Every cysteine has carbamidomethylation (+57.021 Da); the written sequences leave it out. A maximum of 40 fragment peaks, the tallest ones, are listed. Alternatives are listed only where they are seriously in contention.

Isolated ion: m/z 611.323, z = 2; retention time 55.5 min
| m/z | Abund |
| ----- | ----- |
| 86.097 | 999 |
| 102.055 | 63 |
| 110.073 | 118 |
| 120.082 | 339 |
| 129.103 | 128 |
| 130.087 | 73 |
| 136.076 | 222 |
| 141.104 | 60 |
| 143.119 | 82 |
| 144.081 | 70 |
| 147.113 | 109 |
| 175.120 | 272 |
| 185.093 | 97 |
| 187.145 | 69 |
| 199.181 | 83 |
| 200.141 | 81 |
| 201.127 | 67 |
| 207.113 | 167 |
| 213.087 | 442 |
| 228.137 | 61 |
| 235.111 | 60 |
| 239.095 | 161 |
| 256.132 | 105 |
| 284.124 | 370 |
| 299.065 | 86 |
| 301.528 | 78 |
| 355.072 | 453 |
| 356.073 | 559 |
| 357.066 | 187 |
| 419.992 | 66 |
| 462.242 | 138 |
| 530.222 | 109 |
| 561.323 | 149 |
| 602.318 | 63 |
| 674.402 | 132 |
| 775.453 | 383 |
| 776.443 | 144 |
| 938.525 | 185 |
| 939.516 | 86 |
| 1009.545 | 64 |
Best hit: (fo)-SPAYTLVWTR
Estimated confidence: 80%
Other contenders: S(fo)PAYTLVWTR - 5%
The peaks do not settle the modification site.
Protein: Basement membrane-specific heparan sulfate proteoglycan core protein (HSPG2, P98160)
Residues: 1799-1808
Matched peaks, taking the likeliest candidate: 175.120: y1 | 462.242: y3 | 561.323: y4 | 674.402: y5 | 775.453: y6 | 938.525: y7 | 1009.545: y8 | 213.087: b2 | 284.124: b3 | 530.222: b5-H2O | 185.093: a2 | 256.132: a3 | 602.318: prec-H2O^2+ | 86.097: imm(L/I) | 136.076: imm(Y)

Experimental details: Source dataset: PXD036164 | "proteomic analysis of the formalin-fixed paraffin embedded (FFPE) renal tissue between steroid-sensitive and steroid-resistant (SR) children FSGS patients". The sample was taken from Homo sapiens. Recorded for this sample: material: kidney biopsy, formalin-fixed paraffin-embedded; clinical group: focal segmental glomerulosclerosis (children). The protease here was trypsin. Instrument: Q Exactive HF, HCD.